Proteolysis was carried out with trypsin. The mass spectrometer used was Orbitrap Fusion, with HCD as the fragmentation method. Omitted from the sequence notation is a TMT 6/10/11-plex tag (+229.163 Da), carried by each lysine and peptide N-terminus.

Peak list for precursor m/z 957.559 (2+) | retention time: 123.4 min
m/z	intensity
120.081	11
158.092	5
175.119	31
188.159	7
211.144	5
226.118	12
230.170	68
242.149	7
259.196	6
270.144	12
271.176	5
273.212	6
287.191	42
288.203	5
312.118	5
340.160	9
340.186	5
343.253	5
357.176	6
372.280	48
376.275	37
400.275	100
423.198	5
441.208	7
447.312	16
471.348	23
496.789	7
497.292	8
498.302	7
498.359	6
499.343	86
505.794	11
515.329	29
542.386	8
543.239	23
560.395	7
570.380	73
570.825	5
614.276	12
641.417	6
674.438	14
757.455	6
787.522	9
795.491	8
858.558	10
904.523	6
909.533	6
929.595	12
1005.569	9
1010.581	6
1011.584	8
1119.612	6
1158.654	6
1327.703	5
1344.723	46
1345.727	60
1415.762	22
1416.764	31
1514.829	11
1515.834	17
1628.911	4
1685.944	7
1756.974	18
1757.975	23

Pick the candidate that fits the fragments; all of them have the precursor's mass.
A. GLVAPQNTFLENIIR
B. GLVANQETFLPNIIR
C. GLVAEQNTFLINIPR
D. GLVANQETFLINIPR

GLVAPQNTFLENIIR (A). How many b and y ions match? 17 for A, 10 for B, 8 for C and 8 for D.

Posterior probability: 90%
Fragment matches: imm F 120.081, y1-NH3 158.092, y1 175.119, internal PQ 226.118, cleaved tag 230.170, a1 259.196, y2-NH3 271.176, b1 287.191, y2 288.203, internal PQN 340.160, internal LEN 357.176, a2 372.280, b2 400.275, internal PQNT 441.208, a3 471.348, y4-NH3 498.302, b3 499.343, y4 515.329, a4 542.386, b4 570.380, y6 757.455, b6 795.491, y7 904.523, b7 909.533, y8 1005.569, b8 1010.581, y9 1119.612, y11-NH3 1327.703, y11 1344.723, y11 M+1 1345.727, y12 1415.762, y12 M+1 1416.764, y13 1514.829, y13 M+1 1515.834